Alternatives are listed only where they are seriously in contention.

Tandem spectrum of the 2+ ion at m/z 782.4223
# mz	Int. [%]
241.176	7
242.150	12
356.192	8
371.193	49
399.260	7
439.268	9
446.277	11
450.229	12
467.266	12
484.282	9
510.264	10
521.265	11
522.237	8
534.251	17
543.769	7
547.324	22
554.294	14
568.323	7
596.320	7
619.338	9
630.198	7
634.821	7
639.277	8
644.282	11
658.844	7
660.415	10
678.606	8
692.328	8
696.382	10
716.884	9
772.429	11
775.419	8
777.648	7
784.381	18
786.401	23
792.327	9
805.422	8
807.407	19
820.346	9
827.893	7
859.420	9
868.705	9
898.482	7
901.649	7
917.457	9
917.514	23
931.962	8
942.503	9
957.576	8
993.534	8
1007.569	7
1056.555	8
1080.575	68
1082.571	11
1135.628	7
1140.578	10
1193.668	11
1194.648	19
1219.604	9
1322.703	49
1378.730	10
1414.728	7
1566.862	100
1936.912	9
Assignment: LQEIYQELTWLK
Match confidence: near certain, 99%
Other contenders: none
PTMs: none
Chemical formula: C74H114N16O21
Matched intensity: 33%
Bond coverage: 7 of 11
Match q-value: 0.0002
Order not shown by the fragments: L1-Q2, Q6-E7, W10-K12
Peak labels: {"446.277": "y3 +WLK", "547.324": "y4 +T", "660.415": "y5 +L", "917.514": "y7 +QE", "1080.575": "y8 +Y", "1193.668": "y9 +I", "1322.703": "y10 +E", "242.150": "b2 +LQ", "371.193": "b3 +E", "484.282": "b4 +I", "772.429": "y6-NH3", "716.884": "y11-H2O 2+"}

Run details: Sample species: Homo sapiens. The study examines how metabolic syndrome relates to restenosis after stenting in peripheral arterial disease, profiling the proteome and lysine 2-hydroxyisobutyrylation (Khib) in human femoral artery tissue. Whole-proteome and Khib-modified peptide analyses were performed on restenotic vessels from patients with and without metabolic syndrome. Digested with trypsin. Spectra from timsTOF Pro. These are deconvoluted peaks, so an ion of higher charge, the precursor included, can appear at its 1+ m/z.